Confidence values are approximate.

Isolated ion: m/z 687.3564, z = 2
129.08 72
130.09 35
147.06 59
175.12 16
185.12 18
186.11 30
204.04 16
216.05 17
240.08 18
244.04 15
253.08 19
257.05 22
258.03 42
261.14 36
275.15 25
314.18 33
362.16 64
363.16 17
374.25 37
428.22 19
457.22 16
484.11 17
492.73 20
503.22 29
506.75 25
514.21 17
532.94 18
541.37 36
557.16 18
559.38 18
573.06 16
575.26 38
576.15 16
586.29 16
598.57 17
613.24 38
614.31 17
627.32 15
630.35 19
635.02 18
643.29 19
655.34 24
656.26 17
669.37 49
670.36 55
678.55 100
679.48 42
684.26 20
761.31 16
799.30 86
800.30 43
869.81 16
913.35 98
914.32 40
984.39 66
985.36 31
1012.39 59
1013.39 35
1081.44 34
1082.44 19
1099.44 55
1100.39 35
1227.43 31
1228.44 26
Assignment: LRDEVADNVSQK [secure, 99%]
PTMs: none
Chemical formula: C56H96N18O22
Protein's organism: Exaiptasia diaphana
Precursor neutral mass: 1372.698 Da
Stretches of unproven order: L1-E4
Assigned peaks:
129.08 72 y1-18
130.09 35 ?
147.06 59 y1
175.12 16 ?
185.12 18 ?
186.11 30 ?
204.04 16 ?
216.05 17 ?
240.08 18 ?
244.04 15 ?
253.08 19 b2-17
257.05 22 y2-18
258.03 42 ?
261.14 36 ?
275.15 25 y2
314.18 33 ?
362.16 64 y3
363.16 17 y3 isotope
374.25 37 ?
428.22 19 ?
457.22 16 b8^2+
484.11 17 ?
492.73 20 ?
503.22 29 ?
506.75 25 b9^2+
514.21 17 b4
532.94 18 ?
541.37 36 ?
557.16 18 y5-18
559.38 18 ?
573.06 16 ?
575.26 38 y5
576.15 16 y5 isotope
586.29 16 ?
598.57 17 ?
613.24 38 b5
614.31 17 b5 isotope
627.32 15 ?
630.35 19 ?
635.02 18 ?
643.29 19 ?
655.34 24 ?
656.26 17 ?
669.37 49 ?
670.36 55 ?
678.55 100 parent-18^2+
679.48 42 ?
684.26 20 b6
761.31 16 y7
799.30 86 b7
800.30 43 b7 isotope
869.81 16 ?
913.35 98 b8
914.32 40 b8 isotope
984.39 66 ?
985.36 31 ?
1012.39 59 b9
1013.39 35 b9 isotope
1081.44 34 b10-18
1082.44 19 ?
1099.44 55 b10
1100.39 35 b10 isotope
1227.43 31 b11
1228.44 26 b11 isotope

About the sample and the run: Source species: Exaiptasia diaphana. Experimental condition: material: host tissue fraction (symbionts removed). Proteins were digested with trypsin. The mass spectrometer used was Orbitrap Fusion Lumos, with HCD as the fragmentation method. Expect fragment mass errors of up to 0.5 m/z.